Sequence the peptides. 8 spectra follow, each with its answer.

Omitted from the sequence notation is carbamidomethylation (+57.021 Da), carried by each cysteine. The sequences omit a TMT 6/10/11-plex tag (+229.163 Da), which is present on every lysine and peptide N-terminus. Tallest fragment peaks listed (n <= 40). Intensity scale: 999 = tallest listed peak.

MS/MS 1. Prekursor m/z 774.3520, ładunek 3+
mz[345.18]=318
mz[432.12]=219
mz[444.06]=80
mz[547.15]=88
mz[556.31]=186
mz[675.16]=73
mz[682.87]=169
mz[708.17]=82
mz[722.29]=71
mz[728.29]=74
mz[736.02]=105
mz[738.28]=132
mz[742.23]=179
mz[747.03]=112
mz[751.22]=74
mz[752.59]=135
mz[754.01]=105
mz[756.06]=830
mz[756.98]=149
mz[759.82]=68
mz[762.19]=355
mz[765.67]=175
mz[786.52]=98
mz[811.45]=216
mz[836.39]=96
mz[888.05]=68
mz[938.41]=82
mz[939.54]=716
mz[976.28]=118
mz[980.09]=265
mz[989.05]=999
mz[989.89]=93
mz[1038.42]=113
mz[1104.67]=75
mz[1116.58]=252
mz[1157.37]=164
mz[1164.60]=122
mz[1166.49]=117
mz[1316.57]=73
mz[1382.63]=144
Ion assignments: [(345.18, "y3 +PDN"), (432.12, "y4 +S"), (547.15, "y5 +D"), (675.16, "y6 +Q"), (1157.37, "y10"), (1382.63, "y12 +PQ"), (556.31, "b3 +NPD"), (811.45, "b6 +PSA"), (939.54, "b7 +Q"), (1164.60, "b9 +PQ"), (759.82, "b12^2 +PQE"), (888.05, "b14^2 +QQ"), (989.05, "b16^2 +DS"), (722.29, "b5-18"), (980.09, "b16-18^2")]
Call: NPDPSAQPQPQEQQDSPDN, probability 0.90
PTMs: only the fixed ones
Backbone bonds with an ion: 9 of 18
Protein's organism: Rattus norvegicus
Observed mass: 2320.034 Da

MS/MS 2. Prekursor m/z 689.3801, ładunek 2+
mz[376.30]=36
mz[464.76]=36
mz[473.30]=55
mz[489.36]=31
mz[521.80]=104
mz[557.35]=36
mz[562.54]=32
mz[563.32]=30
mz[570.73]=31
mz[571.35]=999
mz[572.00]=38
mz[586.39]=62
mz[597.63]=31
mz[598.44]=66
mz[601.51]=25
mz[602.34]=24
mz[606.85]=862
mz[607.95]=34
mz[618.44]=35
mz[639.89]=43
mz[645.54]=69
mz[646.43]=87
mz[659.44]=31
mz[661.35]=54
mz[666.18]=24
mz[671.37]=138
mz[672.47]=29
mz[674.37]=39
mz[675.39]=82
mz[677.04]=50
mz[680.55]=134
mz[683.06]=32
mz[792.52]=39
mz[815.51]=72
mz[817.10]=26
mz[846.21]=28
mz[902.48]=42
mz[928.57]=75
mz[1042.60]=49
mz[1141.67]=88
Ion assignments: [(792.52, "y7"), (473.30, "b3 +DGA"), (586.39, "b4 +L"), (815.51, "b6 +TQ"), (928.57, "b7 +L"), (1042.60, "b8 +N"), (1141.67, "b9 +V"), (674.37, "y6-17"), (659.44, "a5"), (680.55, "parent-18^2")]
Call: DGALTQLNVAF, probability 0.90
PTMs: only the fixed ones
Backbone bonds with an ion: 6 of 10
Protein's organism: Rattus norvegicus
Observed mass: 1376.746 Da

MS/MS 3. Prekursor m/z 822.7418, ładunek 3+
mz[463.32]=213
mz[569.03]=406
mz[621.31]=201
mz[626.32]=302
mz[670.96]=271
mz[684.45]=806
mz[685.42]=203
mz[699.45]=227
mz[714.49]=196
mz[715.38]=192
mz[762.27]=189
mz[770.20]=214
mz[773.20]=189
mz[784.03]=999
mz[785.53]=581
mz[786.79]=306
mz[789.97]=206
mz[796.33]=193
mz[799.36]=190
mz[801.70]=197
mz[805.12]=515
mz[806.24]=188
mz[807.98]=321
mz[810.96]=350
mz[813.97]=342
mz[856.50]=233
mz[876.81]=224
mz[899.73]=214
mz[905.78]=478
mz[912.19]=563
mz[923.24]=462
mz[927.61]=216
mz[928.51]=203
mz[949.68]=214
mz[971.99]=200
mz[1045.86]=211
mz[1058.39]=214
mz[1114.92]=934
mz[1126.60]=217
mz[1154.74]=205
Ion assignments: [(626.32, "y6"), (1126.60, "y12"), (684.45, "b4"), (785.53, "b5 +T"), (1154.74, "b9"), (699.45, "b11^2 +WG"), (949.68, "b17^2"), (1058.39, "b19^2 +CG"), (1114.92, "b20^2 +I"), (912.19, "b16-18^2"), (685.42, "b4+i")]
Call: EVIITPNSAWGGEGSLGCGIGY, probability 0.90
PTMs: only the fixed ones
Backbone bonds with an ion: 9 of 21
Protein's organism: Rattus norvegicus
Observed mass: 2465.204 Da

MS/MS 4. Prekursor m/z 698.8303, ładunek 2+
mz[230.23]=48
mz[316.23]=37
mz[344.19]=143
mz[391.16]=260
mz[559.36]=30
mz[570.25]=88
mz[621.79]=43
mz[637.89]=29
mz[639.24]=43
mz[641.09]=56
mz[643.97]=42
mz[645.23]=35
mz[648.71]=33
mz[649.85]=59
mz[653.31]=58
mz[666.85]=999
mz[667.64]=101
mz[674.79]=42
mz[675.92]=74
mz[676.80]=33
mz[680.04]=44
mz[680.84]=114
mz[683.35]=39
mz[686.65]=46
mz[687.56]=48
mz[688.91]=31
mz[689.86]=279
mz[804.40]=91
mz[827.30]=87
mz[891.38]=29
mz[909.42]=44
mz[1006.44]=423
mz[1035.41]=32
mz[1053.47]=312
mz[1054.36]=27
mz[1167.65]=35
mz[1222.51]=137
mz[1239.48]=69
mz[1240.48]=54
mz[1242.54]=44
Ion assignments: [(391.16, "y3 +SER"), (827.30, "y7"), (1053.47, "y9 +PE"), (344.19, "b1 +N"), (570.25, "b3 +PE"), (804.40, "b5 +AY"), (891.38, "b6 +S"), (1006.44, "b7 +N[Deamidated]"), (1222.51, "b9 +SE"), (1035.41, "y9-18"), (316.23, "a1"), (689.86, "parent-18^2"), (1054.36, "y9+i")]
Call: NPEAYSN[Deamidated]SER, probability 0.99
PTMs: deamidation on N7
Backbone bonds with an ion: 6 of 9
Protein's organism: Rattus norvegicus
Observed mass: 1395.646 Da

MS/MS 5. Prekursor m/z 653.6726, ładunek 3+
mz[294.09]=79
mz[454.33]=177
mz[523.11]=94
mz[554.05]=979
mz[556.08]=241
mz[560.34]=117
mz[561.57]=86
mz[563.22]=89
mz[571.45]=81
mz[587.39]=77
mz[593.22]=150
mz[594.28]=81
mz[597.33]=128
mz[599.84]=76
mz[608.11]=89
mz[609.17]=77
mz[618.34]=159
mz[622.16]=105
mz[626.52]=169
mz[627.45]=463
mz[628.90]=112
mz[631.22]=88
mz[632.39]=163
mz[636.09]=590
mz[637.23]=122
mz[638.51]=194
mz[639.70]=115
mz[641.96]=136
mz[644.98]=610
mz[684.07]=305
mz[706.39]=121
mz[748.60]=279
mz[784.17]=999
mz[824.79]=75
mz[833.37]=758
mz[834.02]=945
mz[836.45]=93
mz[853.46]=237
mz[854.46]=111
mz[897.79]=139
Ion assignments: [(294.09, "y2 +QF"), (593.22, "y5 +EAV"), (706.39, "y6 +L"), (853.46, "y7 +F"), (560.34, "b3 +QTT"), (836.45, "b5 +FE"), (554.05, "b8^2 +AQA"), (627.45, "b9^2 +F"), (684.07, "b10^2 +L"), (748.60, "b11^2 +E"), (784.17, "b12^2 +A"), (833.37, "b13^2 +V"), (897.79, "b14^2 +Q"), (854.46, "y7+i")]
Call: QTTFEAQAFLEAVQF, probability 0.90
PTMs: only the fixed ones
Backbone bonds with an ion: 9 of 14
Protein's organism: Rattus norvegicus
Observed mass: 1957.996 Da

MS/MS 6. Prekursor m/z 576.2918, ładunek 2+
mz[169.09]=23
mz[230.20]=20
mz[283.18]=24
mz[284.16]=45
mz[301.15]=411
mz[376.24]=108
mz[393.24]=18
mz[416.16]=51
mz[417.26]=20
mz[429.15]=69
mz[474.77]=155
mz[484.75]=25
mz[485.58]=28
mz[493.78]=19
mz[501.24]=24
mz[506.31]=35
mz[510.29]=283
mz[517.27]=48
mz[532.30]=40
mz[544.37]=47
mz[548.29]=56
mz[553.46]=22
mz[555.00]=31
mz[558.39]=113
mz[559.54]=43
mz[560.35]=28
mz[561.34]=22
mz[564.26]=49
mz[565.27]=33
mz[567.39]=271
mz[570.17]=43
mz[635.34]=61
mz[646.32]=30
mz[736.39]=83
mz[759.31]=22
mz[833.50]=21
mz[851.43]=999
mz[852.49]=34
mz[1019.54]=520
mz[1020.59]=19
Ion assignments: [(301.15, "y3 +PAN"), (416.16, "y4 +D"), (517.27, "y5 +T"), (646.32, "y6 +E"), (759.31, "y7 +I"), (393.24, "b1 +Y"), (506.31, "b2 +I"), (635.34, "b3 +E"), (736.39, "b4 +T"), (851.43, "b5 +D"), (1019.54, "b7 +PA"), (283.18, "y3-18"), (284.16, "y3-17"), (833.50, "b5-18"), (567.39, "parent-18^2"), (417.26, "y4+i"), (852.49, "b5+i"), (1020.59, "b7+i")]
Call: YIETDPAN, probability 0.99
PTMs: only the fixed ones
Backbone bonds with an ion: 6 of 7
Observed mass: 1150.569 Da

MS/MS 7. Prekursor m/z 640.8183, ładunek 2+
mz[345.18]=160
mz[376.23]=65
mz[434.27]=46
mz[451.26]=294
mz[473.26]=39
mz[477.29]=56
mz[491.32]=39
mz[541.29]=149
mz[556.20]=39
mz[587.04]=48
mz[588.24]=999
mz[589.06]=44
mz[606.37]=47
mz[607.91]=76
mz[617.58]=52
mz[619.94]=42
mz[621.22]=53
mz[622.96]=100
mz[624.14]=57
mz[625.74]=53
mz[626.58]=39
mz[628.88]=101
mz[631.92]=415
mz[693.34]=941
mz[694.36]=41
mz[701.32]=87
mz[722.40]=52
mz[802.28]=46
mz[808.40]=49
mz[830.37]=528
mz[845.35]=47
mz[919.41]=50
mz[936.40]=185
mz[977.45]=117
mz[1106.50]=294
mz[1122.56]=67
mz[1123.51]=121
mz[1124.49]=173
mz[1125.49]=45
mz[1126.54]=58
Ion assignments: [(451.26, "y3 +FER"), (693.34, "y5 +LE"), (808.40, "y6 +D"), (936.40, "y7 +Q"), (345.18, "b1 +N[Deamidated]"), (473.26, "b2 +Q"), (588.24, "b3 +D"), (701.32, "b4 +L"), (830.37, "b5 +E"), (977.45, "b6 +F"), (1106.50, "b7 +E"), (434.27, "y3-17"), (919.41, "y7-17"), (631.92, "parent-18^2"), (589.06, "b3+i"), (694.36, "y5+i")]
Call: N[Deamidated]QDLEFER, probability 0.99
PTMs: deamidation on N1
Backbone bonds with an ion: 7 of 7
Protein's organism: Rattus norvegicus
Observed mass: 1279.622 Da

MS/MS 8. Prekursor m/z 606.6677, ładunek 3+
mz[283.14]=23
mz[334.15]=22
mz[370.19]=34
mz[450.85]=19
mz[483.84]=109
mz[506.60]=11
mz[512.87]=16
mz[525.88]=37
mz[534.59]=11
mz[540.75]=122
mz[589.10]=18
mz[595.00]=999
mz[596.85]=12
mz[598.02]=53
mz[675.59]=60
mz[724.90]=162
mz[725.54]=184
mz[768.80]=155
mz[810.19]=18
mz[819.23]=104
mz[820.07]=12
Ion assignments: [(283.14, "y2 +TY"), (370.19, "y3 +S"), (675.59, "b7^2"), (724.90, "b8^2 +V"), (768.80, "b9^2 +S"), (819.23, "b10^2 +T")]
Call: YEEIVKEVSTY, probability 0.99
PTMs: only the fixed ones
Backbone bonds with an ion: 4 of 10
Observed mass: 1816.981 Da

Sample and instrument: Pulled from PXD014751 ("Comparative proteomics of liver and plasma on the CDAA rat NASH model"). Sampled organism(s): Rattus norvegicus. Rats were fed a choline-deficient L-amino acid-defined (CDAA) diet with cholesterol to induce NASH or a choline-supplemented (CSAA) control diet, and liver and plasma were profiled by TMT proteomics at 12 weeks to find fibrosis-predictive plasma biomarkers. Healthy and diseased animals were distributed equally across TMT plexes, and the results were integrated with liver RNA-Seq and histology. Experimental condition: strain: Han Wistar (RjHan:WI); time: 12 weeks on diet; diet: CDAA and CSAA animals mixed in one TMT plex. enzyme=trypsin. The spectra come from Orbitrap Fusion Lumos, and fragmentation was by CID. MS2 resolution: low (0.5 m/z tolerance).